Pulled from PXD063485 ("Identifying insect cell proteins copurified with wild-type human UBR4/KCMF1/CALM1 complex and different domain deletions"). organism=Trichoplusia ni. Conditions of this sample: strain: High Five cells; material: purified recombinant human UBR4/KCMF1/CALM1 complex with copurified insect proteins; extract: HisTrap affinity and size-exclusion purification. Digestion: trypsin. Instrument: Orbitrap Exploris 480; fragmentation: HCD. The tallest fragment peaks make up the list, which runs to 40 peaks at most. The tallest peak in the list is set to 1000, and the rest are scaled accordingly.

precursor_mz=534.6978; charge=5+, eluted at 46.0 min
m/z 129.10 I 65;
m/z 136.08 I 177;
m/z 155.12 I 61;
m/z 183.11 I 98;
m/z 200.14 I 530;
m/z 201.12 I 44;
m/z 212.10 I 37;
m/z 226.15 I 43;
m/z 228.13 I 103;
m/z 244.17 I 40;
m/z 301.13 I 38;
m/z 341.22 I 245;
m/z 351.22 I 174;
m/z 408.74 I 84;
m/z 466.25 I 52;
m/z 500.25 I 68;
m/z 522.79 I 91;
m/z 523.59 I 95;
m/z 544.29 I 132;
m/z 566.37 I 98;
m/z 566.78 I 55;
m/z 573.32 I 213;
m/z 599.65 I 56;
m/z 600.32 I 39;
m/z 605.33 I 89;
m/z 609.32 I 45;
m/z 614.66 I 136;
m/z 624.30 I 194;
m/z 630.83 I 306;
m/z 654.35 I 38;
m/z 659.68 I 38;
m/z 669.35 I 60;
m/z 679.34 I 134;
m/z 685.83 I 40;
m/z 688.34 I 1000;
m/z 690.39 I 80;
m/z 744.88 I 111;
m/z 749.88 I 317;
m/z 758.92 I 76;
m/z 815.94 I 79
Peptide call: QLLRRH[Carbamidomethyl]QNLYHNPNYVPKPPK
Probability: 0.15
Lower-ranked matches: [Carbamidomethyl]-QLLRRHQNLYHNPNYVPKPPK - 0.10; anything else - 0.75
Precursor neutral mass: 2668.453 Da
Assigned peaks (best match): y2 at 244.17 | y3 at 341.22 | y5 at 566.37 | b10^2 at 690.39 | b11^2 at 758.92 | b12^2 at 815.94 | b12^3 at 544.29 | b14^3 at 614.66 | y1-H2O at 129.10 | y2-H2O at 226.15 | Imm-Y at 136.08